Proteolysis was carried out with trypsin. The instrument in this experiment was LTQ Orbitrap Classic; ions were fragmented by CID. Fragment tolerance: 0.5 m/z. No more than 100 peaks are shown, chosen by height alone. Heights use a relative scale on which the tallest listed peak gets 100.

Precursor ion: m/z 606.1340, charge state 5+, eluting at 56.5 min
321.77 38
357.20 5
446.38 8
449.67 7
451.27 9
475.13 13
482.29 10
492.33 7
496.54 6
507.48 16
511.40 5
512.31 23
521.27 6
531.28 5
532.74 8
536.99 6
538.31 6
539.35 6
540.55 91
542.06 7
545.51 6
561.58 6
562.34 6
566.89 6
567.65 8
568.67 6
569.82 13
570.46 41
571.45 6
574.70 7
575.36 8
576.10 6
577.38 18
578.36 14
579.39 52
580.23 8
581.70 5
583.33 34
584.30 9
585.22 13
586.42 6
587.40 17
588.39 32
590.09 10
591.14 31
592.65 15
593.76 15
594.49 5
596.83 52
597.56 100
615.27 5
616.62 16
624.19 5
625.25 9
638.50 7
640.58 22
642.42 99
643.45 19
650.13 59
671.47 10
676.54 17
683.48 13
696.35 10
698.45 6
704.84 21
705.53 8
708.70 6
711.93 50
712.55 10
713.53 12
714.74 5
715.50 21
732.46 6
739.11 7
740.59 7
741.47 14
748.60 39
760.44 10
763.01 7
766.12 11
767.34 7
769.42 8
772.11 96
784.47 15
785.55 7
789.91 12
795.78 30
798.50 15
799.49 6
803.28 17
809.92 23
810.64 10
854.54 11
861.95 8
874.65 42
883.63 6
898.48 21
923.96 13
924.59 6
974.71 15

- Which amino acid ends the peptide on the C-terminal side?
  Residue: lysine (K).

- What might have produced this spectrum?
  - AKQQELAEPQVEAPVEVTPVVAAPVTTPK: 0.99

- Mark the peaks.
  y6 642.42, y11(2+) 540.55, b13(2+) 711.93, b16(2+) 874.65, y6(2+) 321.77, y12(2+) 591.14, b15(2+) 809.92, y13(2+) 640.58, y14(2+) 704.84, b8 898.48, y6+i 643.45, y16(2+) 803.28, b12(2+) 676.54, b18(2+) 974.71, y8 784.47, b17(2+) 923.96, b5 585.22, y7 713.53, b14(2+) 760.44, b7 769.42, y4 446.38, y8+i 785.55, b5+i 586.42, y9 883.63, b6 698.45

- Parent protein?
  Cell division protein (BatF92_16480, A0A679HFE1), residues 36 to 64; the same sequence is also encoded elsewhere (other genes: 2).